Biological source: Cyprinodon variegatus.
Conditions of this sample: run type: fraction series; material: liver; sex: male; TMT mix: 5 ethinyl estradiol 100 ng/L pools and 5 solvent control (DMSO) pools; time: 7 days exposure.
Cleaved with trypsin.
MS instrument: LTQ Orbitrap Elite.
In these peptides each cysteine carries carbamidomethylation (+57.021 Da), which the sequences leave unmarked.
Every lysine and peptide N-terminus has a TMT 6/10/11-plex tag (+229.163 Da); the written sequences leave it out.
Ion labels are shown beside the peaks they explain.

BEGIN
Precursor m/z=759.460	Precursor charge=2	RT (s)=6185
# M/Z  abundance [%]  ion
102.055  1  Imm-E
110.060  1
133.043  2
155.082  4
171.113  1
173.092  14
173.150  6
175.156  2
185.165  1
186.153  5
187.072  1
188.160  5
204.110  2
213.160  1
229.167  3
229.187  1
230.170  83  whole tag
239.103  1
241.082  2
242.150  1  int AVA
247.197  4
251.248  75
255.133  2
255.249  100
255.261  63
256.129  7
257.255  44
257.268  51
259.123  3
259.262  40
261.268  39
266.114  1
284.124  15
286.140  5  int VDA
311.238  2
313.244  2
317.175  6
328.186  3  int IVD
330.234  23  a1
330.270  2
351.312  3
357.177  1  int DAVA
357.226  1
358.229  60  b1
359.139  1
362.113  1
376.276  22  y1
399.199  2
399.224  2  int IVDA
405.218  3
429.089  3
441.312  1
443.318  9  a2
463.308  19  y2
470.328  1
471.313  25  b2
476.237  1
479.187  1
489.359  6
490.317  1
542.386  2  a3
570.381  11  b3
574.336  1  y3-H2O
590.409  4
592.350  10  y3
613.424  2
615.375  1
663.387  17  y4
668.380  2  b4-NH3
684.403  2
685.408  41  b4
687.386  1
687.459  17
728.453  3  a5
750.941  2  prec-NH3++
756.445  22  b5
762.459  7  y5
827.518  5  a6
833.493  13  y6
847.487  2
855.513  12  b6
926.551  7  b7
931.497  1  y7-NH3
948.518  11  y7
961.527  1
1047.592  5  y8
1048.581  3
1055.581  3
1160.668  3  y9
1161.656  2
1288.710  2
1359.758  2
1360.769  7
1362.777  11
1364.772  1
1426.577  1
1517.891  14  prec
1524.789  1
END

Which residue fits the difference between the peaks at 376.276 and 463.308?
The interval measures 87.032 and matches serine (S), residue mass 87.032.

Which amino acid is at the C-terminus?
Lysine, written K.

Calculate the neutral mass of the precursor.
Subtract 1.00728 from the m/z and multiply the result by 2: 1516.905 Da.

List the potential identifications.
QIVDAVAESK (fairly confident, 90%)

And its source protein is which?
H15 domain-containing protein (A0A3Q2DNP9), residues 36 to 45.